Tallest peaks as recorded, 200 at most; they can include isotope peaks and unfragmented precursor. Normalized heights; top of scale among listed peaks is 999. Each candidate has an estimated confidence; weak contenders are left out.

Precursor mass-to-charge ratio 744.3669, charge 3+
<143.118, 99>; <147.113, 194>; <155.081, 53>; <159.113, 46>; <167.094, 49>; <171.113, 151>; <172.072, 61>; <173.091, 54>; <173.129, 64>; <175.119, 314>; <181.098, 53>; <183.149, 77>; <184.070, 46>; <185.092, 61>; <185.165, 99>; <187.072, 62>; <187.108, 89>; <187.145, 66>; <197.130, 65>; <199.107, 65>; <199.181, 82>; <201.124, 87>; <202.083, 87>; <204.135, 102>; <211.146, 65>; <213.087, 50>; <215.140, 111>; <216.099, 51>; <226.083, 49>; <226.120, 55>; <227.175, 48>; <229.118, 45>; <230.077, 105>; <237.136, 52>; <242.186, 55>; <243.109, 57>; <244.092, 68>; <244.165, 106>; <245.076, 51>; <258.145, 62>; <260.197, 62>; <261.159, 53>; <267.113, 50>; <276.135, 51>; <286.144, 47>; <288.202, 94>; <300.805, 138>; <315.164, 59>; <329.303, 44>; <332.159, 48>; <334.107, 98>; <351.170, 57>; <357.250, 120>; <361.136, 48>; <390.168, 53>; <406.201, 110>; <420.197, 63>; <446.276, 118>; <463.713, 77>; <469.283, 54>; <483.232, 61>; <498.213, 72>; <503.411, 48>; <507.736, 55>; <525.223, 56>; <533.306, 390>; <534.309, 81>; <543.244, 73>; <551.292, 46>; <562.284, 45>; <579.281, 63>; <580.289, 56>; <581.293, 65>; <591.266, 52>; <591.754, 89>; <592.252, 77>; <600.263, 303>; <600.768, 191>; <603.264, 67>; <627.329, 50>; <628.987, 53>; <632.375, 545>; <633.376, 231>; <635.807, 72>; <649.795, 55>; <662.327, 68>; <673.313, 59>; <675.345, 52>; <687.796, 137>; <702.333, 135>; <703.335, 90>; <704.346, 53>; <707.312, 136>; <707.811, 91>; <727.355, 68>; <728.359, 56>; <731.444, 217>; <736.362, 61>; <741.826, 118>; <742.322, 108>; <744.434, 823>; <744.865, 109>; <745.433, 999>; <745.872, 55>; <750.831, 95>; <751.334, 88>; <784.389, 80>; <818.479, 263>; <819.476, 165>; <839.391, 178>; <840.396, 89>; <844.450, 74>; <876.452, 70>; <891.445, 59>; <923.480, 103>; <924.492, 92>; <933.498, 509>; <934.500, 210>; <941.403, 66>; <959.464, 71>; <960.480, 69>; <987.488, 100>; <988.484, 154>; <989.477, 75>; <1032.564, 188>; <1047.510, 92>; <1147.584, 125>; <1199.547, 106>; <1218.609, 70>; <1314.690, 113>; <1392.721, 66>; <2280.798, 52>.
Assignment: [Carbamidomethyl]-NFHFVHSSADVDSVVSGTLR
ID confidence: moderate
Competing matches: NFH[Carbamidomethyl]FVHSSADVDSVVSGTLR (very weak)
Measured neutral mass: 2230.079 Da
Peak assignments, taking the likeliest candidate:
- y6, 632.38
- y9, 933.50
- y5, 533.31
- y1, 175.12
- b10²⁺, 600.26
- y8, 818.48
- y6+i, 633.38
- y7, 731.44
- y9+i, 934.50
- b10²⁺+i, 600.77
- y10, 1032.56
- b6, 839.39
- y8+i, 819.48
- b12²⁺, 707.31
- b5, 702.33
- y11, 1147.58
- b13-H2O²⁺, 741.83
- y4, 446.28
- int TL, 215.14
- b13-H2O²⁺+i, 742.32
- b13²⁺, 750.83
- y2, 288.20
- b12²⁺+i, 707.81
- b5+i, 703.34
- b10-NH3²⁺, 591.75
- b6+i, 840.40
- int SV, 187.11
- b13²⁺+i, 751.33
- y5+i, 534.31
- b10-NH3²⁺+i, 592.25
- b7²⁺, 463.71
- y12, 1218.61
- b4, 603.26
- y14, 1392.72
- int TL-CO, 187.15
- int TL-H2O, 197.13
- b6²⁺, 420.20
- y5-H2O²⁺, 258.15
- int AD, 187.07
- b1, 172.07
- b11²⁺, 649.80
- int VH, 237.14
- b10-H2O²⁺, 591.27
- int SSAD, 361.14
- int SV-CO, 159.11

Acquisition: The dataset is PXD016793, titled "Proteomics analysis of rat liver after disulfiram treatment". Sample source (organism): Rattus norvegicus. Liver homogenized in sodium deoxycholate buffer, reduced/alkylated (TCEP, chloroacetamide), trypsin digested, SDB-RPS StageTip cleanup; nanoLC C18 120 min gradient, Q Exactive HF-X DDA top20 HCD positive mode; MaxQuant LFQ. Recorded for this sample: strain: Sprague-Dawley; material: liver; treatment: disulfiram; dose: 100 mg/kg body weight; medium: standard diet; time: 12 weeks. The digesting enzyme was trypsin. Fragmentation | HCD.